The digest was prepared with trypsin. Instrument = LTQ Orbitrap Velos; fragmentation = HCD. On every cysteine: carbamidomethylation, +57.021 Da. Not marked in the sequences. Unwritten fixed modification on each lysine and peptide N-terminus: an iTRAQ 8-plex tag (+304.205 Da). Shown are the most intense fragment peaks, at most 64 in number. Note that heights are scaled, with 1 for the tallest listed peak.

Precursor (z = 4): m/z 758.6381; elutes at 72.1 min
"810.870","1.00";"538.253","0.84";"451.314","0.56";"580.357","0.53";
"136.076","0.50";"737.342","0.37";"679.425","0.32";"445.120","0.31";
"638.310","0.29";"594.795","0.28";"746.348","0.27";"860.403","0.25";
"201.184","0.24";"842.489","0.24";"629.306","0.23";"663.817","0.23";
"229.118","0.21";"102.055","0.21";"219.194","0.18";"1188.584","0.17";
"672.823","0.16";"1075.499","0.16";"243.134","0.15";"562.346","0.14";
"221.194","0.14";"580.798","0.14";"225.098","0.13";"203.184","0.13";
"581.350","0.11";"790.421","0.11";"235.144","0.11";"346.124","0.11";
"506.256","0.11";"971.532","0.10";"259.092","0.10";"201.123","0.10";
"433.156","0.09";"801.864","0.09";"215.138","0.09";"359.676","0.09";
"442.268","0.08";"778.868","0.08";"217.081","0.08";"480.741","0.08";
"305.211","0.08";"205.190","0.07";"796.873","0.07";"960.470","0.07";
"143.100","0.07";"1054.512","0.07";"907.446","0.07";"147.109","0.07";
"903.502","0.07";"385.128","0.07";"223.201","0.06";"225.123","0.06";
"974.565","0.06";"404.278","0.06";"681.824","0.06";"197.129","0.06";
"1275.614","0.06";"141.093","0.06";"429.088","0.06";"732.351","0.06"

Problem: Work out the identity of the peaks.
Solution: 810.870 (b11(2+)), 538.253 (b6(2+)), 451.314 (y1), 580.357 (y2), 136.076 (Y immonium), 737.342 (b10-18(2+)), 679.425 (y3), 638.310 (b8(2+)), 594.795 (b7(2+)), 746.348 (b10(2+)), 860.403 (b12(2+)), 842.489 (y4), 629.306 (b8-18(2+)), 229.118 (int(DI)), 102.055 (E immonium), 1188.584 (b7), 672.823 (b9-18(2+)), 1075.499 (b6), 243.134 (int(EL)), 562.346 (y2-18), 581.350 (y2 iso1), 346.124 (int(SEE)), 971.532 (y5), 259.092 (int(EE)), 201.123 (int(IS)), 433.156 (int(SSEE)), 801.864 (b11-18(2+)), 215.138 (int(EL-28)), 359.676 (b3(2+)), 442.268 (b1), 217.081 (int(SE)), 480.741 (b5(2+)), 305.211 (whole tag), 960.470 (b5), 225.123 (int(EL-18)), 681.824 (b9(2+)), 1275.614 (b8)

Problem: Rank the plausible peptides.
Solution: HM(ox)ELEDISSEEVVELEYVEK
How sure: 99%

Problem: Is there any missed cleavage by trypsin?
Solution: Missed cleavages: none.

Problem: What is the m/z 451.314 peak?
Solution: You are looking at y1 at m/z 451.314, which corresponds to the last residue (K), charge 1+.

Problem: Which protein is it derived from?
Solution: Ribosome biogenesis protein WDR12 (Wdr12, P61480, Rattus norvegicus), residues 69 to 88.

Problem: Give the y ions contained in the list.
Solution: y1, y2, y3, y4 and y5.